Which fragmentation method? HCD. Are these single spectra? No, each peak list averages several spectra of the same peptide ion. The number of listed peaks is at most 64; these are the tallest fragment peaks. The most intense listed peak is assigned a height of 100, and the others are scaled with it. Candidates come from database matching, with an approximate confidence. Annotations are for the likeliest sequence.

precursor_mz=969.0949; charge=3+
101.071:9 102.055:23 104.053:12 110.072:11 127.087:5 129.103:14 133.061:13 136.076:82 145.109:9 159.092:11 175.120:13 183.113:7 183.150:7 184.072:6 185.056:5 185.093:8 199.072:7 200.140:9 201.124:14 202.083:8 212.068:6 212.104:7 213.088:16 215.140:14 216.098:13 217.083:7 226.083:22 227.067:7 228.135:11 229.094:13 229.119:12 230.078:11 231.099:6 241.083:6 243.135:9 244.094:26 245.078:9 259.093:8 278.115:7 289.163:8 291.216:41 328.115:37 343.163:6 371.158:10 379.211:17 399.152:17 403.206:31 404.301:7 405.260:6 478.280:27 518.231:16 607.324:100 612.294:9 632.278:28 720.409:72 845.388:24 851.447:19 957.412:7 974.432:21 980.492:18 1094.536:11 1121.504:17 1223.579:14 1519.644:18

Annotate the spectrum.
175.120 (y(1) +R), 289.163 (y(2) +N), 403.206 (y(3) +N), 518.231 (y(4) +D), 632.278 (y(5) +N), 845.388 (y(7) +NV), 974.432 (y(8) +E), 1121.504 (y(9) +F), 1519.644 (y(13)), 379.211 (b(2) +[+144.1021]-SF), 478.280 (b(3) +V), 607.324 (b(4) +E), 720.409 (b(5) +I), 851.447 (b(6) +M), 980.492 (b(7) +E), 1094.536 (b(8) +N), 1223.579 (b(9) +E), 957.412 (y(8)-NH3), 185.093 (PD-CO internal), 201.124 (VE-CO internal), 202.083 (ND-CO internal), 213.088 (PD internal), 215.140 (EI-CO internal), 216.098 (EN-CO internal), 226.083 (EN-H2O internal), 229.094 (NN internal), 229.119 (VE internal), 230.078 (ND internal), 243.135 (EI internal), 244.094 (EN internal), 328.115 (PDD internal), 343.163 (ENV internal), 399.152 (PDDA internal), 102.055 (imm. E), 104.053 (imm. M), 136.076 (imm. Y), 145.109 (tag ion)

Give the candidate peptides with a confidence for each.
[+144.1021]-SFVEIMENEYPDDAFENVNDNNR
P(correct): 99%

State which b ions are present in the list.
b2, b3, b4, b5, b6, b7, b8 and b9.